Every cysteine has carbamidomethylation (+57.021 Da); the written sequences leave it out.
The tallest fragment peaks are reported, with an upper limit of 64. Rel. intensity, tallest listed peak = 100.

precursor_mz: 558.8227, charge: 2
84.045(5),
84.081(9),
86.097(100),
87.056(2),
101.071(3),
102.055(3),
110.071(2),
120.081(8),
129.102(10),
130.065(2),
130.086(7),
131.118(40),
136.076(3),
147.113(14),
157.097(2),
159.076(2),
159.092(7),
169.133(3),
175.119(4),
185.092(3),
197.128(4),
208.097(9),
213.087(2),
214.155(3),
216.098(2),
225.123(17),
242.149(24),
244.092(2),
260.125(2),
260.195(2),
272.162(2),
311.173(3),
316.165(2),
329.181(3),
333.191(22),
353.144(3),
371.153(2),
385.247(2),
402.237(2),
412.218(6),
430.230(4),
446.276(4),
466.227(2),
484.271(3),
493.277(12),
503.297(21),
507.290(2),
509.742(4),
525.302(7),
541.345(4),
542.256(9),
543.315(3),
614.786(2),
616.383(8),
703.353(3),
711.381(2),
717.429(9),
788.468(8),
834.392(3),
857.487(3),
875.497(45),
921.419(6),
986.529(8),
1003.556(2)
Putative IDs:
* LQSATIGLWK [0.99]
Molecular formula: C52H85N13O14; Calculated monoisotopic mass: 1115.6339 Da; Precursor error: -2.7 ppm; Explained intensity: 69%; Backbone bonds with an ion: 9 of 9; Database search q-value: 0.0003; Taxon: Segatella baroniae; Observed mass: 1115.631 Da
Assignments:
ion	m/z
imm. Q-NH3	84.05
imm. K-NH3	84.08
imm. L/I	86.10
imm. Q	101.07
y1-H2O	129.10
y1-NH3	130.09
y1	147.11
internal-SA	159.08
imm. W	159.09
a2	214.16
internal-QS	216.10
b2-NH3	225.12
b2	242.15
internal-SAT	260.13
internal-TIG	272.16
b3-H2O	311.17
y2-NH3	316.17
b3	329.18
y2	333.19
internal-TIGL	385.25
y3	446.28
y9-H2O++	493.28
y4	503.30
y5	616.38
y6	717.43
y7	788.47
y8-H2O	857.49
y8	875.50
y9-NH3	986.53
y9	1003.56

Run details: The biological material was derived from Segatella baroniae B14. The sample was digested using trypsin. Instrument: Q Exactive HF (fragmentation by HCD).